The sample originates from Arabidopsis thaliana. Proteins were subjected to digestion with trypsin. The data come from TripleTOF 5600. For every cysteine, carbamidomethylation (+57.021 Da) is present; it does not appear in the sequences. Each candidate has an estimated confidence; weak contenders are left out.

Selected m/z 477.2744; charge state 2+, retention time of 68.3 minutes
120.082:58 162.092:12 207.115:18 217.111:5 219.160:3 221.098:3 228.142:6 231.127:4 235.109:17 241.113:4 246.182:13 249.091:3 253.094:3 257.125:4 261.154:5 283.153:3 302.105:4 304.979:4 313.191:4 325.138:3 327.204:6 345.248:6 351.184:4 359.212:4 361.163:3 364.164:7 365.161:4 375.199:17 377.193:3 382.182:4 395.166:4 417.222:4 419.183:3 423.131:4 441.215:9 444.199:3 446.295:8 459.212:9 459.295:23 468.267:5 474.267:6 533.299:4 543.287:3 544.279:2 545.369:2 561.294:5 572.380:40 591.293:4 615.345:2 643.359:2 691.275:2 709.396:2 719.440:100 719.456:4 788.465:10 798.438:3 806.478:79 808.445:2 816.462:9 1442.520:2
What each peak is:
- 246.182: y2+
- 345.248: y3+
- 459.295: y4+
- 572.380: y5+
- 719.440: y6+
- 806.478: y7+
- 235.109: b2+
- 382.182: b3+
- 788.465: y7-H2O+
- 364.164: b3-H2O+
- 591.293: b5-H2O+
- 207.115: a2+
- 468.267: precursor-H2O++
- 313.191: int(NVV)
- 327.204: int(LNV)
- 120.082: Imm-F
Top hit: FSFLNVVK
Match probability: 0.99
Calculated mass: 952.5382 Da; Bonds covered: 6 of 7; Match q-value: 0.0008; Neutral mass: 952.534 Da; Residues the ladder does not order: V7-K8